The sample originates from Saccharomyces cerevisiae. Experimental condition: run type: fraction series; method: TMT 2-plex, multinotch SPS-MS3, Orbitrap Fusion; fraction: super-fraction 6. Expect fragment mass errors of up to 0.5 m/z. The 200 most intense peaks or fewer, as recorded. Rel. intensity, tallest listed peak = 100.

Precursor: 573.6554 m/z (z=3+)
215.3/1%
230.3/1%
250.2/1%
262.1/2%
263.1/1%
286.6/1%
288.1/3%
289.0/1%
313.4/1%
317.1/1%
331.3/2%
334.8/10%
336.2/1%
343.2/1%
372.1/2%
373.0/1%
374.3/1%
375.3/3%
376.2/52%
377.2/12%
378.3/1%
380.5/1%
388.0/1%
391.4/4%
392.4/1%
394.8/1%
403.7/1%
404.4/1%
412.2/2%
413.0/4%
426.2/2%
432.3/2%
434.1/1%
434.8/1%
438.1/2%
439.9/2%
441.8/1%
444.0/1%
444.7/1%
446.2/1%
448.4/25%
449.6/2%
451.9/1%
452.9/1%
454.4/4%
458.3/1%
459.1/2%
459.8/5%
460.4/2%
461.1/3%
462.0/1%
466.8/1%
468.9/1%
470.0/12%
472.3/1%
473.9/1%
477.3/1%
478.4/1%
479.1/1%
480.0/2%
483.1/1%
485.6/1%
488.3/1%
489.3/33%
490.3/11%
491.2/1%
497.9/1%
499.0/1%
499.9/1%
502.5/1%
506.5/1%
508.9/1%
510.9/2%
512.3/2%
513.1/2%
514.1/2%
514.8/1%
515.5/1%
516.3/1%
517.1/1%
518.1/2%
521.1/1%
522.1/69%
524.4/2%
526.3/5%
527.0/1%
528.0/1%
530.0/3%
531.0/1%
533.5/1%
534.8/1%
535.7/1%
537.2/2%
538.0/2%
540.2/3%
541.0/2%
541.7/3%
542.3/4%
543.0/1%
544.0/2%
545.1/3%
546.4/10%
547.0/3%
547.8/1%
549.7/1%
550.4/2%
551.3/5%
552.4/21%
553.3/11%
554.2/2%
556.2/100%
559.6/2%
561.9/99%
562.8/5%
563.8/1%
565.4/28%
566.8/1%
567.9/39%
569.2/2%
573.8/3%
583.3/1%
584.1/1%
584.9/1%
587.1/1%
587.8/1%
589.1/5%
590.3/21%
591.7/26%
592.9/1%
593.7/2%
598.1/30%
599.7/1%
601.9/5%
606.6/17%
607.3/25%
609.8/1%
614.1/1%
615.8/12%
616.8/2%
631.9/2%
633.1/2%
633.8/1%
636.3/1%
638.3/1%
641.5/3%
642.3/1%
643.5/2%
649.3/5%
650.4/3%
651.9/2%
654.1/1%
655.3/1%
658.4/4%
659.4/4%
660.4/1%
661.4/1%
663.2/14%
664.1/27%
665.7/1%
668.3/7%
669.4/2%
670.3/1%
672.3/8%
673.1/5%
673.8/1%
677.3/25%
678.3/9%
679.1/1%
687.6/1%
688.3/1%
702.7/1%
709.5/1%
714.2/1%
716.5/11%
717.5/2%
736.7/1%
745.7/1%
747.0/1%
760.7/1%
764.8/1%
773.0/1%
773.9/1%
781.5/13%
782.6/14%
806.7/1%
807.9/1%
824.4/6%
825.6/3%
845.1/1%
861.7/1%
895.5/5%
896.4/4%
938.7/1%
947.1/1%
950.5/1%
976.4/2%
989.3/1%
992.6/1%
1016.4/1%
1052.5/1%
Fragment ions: y1 (376.2), y2 (489.3), y3 (590.3), y4 (677.3), y5 (824.4), y6^2 (470.0), y7^2 (526.3), b4 (668.3), b4^2 (334.8), b5 (781.5), b5^2 (391.4), b6 (895.5), b6^2 (448.4), b7^2 (522.1), b8^2 (565.4), b9^2 (615.8), b10^2 (672.3), b8-H2O^2 (556.2), b10-H2O^2 (663.2), p-H2O^3 (567.9), y1 13C (377.2), y2 13C (490.3), b4 13C (669.4), y4 13C (678.3), y5 13C (825.6)
Potential peptides:
#1 [TMT6plex]-SHVDINM[Oxidation]STIK[TMT6plex] | almost certain
Mods: a TMT 6/10/11-plex tag on the N-terminus, oxidation on M7 and a TMT 6/10/11-plex tag on K11 | Bond coverage: 7 of 10 | Protein: rRNA biogenesis protein RRP5 (RRP5, Q05022) | Observed mass: 1717.944 Da | Order not fixed by the main ion series: S1-D4